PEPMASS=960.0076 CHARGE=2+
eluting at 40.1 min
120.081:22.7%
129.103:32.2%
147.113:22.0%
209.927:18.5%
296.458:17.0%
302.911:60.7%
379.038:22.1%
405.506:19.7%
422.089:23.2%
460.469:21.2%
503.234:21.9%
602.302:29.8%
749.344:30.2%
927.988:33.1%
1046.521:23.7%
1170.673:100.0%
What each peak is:
y1 +K: 147.113
y11: 1170.673
b4: 503.234
b5 +V: 602.302
b6 +M[Oxidation]: 749.344
b9 +PSI: 1046.521
y1-H2O: 129.103
Ranked matches:
#1 MNKEVM[Oxidation]PSIQSLDALVK	strong
Mods: oxidation on M6; Precursor mass error: +5.4 ppm; Matched intensity: 52%; Backbone bonds with an ion: 5 of 16; Source protein: Gastrokine-1 (GKN1, Q9NS71); Residues: 86-102; Protein's organism: Homo sapiens; Measured neutral mass: 1918.001 Da; Residues whose order the peaks leave open: M1-E4, P7-I9, Q10-V16

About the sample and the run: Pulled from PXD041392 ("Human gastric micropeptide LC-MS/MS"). Source species: Homo sapiens. The digestion used trypsin. Spectra were acquired by HCD fragmentation; the instrument was Orbitrap Fusion Lumos.